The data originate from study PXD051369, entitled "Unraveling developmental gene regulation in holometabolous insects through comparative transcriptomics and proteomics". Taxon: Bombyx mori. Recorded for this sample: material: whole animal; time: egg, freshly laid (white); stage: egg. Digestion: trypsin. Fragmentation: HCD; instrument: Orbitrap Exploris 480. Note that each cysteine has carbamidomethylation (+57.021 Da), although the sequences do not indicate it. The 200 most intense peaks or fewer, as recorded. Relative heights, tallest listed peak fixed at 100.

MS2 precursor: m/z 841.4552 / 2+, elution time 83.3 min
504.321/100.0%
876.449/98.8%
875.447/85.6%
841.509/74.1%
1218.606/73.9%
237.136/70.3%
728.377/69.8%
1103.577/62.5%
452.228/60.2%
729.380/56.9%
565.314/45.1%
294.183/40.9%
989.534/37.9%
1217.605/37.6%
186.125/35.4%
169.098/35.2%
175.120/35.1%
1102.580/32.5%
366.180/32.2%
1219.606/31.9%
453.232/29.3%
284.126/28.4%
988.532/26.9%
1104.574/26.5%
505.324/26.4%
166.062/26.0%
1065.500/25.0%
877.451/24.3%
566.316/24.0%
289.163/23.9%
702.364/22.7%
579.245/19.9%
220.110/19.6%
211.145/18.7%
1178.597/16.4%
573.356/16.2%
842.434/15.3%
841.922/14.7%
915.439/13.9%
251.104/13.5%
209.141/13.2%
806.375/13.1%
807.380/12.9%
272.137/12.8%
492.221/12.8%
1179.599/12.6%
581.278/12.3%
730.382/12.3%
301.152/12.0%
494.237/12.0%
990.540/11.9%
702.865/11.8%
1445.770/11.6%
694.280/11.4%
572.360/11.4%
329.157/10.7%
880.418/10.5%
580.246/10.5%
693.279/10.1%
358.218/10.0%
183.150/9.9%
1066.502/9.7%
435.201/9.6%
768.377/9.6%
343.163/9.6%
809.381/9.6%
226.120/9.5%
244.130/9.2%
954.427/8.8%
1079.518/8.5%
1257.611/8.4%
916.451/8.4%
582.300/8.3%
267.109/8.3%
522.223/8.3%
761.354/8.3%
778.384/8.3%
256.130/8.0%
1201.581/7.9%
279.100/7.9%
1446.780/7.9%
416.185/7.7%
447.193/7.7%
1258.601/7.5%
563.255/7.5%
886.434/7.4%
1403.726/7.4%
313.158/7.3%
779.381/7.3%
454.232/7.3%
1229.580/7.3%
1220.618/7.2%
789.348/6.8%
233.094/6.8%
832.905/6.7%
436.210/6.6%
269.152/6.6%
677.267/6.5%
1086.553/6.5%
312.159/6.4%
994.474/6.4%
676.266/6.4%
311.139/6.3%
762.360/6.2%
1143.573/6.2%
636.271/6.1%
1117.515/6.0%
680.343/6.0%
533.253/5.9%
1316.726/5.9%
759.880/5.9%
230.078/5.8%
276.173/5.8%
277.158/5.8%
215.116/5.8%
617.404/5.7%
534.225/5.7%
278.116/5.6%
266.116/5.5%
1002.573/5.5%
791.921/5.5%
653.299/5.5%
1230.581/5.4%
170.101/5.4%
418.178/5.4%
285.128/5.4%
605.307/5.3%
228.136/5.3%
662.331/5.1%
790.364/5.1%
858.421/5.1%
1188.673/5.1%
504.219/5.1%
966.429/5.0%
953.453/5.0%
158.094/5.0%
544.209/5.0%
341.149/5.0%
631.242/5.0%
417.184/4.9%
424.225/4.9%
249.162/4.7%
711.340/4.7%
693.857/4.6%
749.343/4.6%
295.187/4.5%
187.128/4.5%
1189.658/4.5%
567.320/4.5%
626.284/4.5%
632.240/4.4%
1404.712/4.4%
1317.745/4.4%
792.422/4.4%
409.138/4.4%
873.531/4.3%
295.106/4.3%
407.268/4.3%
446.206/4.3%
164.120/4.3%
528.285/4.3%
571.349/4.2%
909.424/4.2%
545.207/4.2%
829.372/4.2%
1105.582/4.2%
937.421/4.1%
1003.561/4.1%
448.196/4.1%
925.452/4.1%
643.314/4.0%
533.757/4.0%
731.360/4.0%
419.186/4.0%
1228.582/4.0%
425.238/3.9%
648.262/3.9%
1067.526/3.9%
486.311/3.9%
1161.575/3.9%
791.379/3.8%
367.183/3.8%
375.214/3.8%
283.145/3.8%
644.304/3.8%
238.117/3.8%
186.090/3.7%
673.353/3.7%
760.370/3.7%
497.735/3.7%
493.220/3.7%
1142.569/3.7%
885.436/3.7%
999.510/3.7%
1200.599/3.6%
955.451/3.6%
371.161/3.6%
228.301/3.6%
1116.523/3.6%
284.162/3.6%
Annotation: 294.183 is y2+ +FK, 407.268 is y3+ +L, 504.321 is y4+ +P, 617.404 is y5+ +I, 873.531 is y8+ +ANA, 1002.573 is y9+ +E, 1188.673 is y11+ +SV, 1316.726 is y12+ +Q, 1445.770 is y13+ +E, 791.921 is y14++ +H, 237.136 is b2+ +VH, 366.180 is b3+ +E, 494.237 is b4+ +Q, 581.278 is b5+ +S, 680.343 is b6+ +V, 809.381 is b7+ +E, 880.418 is b8+ +A, 994.474 is b9+ +N, 497.735 is b9++, 1065.500 is b10+ +A, 533.253 is b10++, 1178.597 is b11+ +I, 276.173 is y2-H2O+, 277.158 is y2-NH3+, 486.311 is y4-H2O+, 563.255 is b5-H2O+, 662.331 is b6-H2O+, 791.379 is b7-H2O+, 1161.575 is b11-NH3+, 1257.611 is b12-H2O+, 759.880 is b14-NH3++, 209.141 is a2+, 295.187 is y2+ 13C, 367.183 is b3+ 13C, 505.324 is y4+ 13C, 533.757 is b10++ 13C, 792.422 is y14++ 13C, 1066.502 is b10+ 13C, 1179.599 is b11+ 13C, 1446.780 is y13+ 13C
Best match: VHEQSVEANAIPLFK
Match confidence: 99%
Mods: none
Chemical formula: C76H120N20O23
Monoisotopic mass: 1680.8835 Da
Explained intensity: 21%
Cleavages seen: 13 of 14
Source protein: Uncharacterized protein (A0A8R1WF36)
Position in protein: 37-51
Taxon: Bombyx mori
Measured neutral mass: 1680.896 Da